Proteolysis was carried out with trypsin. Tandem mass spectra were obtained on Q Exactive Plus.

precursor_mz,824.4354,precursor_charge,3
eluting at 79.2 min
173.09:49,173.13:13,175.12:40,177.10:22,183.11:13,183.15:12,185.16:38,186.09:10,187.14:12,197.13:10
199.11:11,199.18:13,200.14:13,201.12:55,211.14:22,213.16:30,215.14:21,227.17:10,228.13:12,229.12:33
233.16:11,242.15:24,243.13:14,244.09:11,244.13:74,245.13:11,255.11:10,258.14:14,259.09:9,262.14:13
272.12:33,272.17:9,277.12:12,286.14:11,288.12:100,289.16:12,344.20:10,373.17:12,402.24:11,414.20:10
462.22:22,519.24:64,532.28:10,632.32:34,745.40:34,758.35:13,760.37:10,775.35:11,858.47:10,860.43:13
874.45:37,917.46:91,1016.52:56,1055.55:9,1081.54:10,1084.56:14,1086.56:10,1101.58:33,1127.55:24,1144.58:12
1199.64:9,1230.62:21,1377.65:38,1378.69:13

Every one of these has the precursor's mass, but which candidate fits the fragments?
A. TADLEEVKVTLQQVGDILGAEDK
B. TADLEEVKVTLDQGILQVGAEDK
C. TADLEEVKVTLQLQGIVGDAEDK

The answer is A. Matched b and y fragment ions: 14 for A, 8 for B and 8 for C.

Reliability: 0.99
Annotation: 288.12: b3 | 917.46: y9 | 244.13: y2-H2O | 519.24: y5 | 1016.52: y10 | 201.12: VT internal | 173.09: b2 | 745.40: y7 | 632.32: y6 | 272.12: VGD internal | 229.12: DL internal | 1127.55: y11-NH3 | 242.15: LQ internal | 462.22: y4 | 215.14: TL internal | 243.13: LE internal | 200.14: QV-CO internal | 758.35: b7 | 183.11: VT-H2O internal | 199.18: IL-CO internal | 262.14: y2 | 173.13: VT-CO internal | 860.43: y8 | 187.14: TL-CO internal | 228.13: QV internal | 373.17: y3-H2O | 1144.58: y11 | 286.14: GDI internal | 197.13: TL-H2O internal | 227.17: IL internal | 1086.56: b10 | 259.09: EE internal | 1199.64: b11